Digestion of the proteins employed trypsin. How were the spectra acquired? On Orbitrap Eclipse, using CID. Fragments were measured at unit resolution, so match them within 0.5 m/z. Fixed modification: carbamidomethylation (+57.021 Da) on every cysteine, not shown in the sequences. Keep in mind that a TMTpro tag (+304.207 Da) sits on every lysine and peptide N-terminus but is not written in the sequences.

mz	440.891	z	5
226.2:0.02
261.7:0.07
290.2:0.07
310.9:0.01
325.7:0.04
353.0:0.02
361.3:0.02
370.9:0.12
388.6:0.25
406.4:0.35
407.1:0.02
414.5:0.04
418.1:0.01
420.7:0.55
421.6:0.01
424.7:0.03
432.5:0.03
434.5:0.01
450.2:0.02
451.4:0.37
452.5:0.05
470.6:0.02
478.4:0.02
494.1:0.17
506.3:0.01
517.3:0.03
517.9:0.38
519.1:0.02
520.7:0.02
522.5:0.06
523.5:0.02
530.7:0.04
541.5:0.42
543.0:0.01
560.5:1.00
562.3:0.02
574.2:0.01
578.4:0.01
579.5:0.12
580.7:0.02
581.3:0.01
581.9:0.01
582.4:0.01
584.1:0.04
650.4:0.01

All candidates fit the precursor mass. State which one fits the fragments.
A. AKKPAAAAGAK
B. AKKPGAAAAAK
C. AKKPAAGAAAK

A fits best. Number of matched b and y ions: 17 for A, 8 for B and 11 for C.

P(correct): 0.99
Identified fragments: 388.6: y6-NH3²⁺, 432.5: y7²⁺, 451.4: y1, 452.5: y1 isotope, 494.1: b6³⁺, 517.9: b7³⁺, 522.5: y2, 523.5: y2 isotope, 541.5: b8³⁺, 560.5: b9³⁺, 579.5: y3, 580.7: y3 isotope